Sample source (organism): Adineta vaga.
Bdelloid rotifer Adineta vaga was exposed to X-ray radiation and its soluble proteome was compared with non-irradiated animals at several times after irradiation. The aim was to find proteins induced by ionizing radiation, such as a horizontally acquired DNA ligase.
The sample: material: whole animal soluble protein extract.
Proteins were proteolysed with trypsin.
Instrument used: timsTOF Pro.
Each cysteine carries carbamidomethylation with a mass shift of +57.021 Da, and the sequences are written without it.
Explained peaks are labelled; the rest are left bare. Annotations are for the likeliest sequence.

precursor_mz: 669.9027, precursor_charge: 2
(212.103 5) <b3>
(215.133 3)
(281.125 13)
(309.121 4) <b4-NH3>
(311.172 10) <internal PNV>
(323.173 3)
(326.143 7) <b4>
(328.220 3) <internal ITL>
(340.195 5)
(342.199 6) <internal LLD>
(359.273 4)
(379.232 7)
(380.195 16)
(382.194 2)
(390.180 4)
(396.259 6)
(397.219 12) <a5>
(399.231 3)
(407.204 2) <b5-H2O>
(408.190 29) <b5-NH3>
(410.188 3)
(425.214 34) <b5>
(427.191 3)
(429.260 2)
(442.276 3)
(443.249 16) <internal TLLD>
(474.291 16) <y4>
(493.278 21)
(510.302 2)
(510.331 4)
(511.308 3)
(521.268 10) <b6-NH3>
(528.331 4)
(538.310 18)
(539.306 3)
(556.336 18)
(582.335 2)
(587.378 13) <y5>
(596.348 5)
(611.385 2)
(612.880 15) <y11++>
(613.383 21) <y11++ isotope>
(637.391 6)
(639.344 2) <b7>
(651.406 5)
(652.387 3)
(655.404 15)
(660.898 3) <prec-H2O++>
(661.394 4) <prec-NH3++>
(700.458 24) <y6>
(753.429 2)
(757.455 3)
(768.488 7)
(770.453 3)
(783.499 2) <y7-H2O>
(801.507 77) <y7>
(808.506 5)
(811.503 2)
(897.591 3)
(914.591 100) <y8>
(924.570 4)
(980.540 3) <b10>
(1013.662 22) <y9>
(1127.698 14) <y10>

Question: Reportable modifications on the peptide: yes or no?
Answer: None to report.

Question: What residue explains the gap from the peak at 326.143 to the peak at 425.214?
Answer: For a gap of 99.071, the match is valine (V), with residue mass 99.068.

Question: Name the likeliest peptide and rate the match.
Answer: GGPNVITLLDIVK (0.99)

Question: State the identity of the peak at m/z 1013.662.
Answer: m/z: 1013.662 | Ion: y9 | Description: the last 9 residues (VITLLDIVK), charge 1+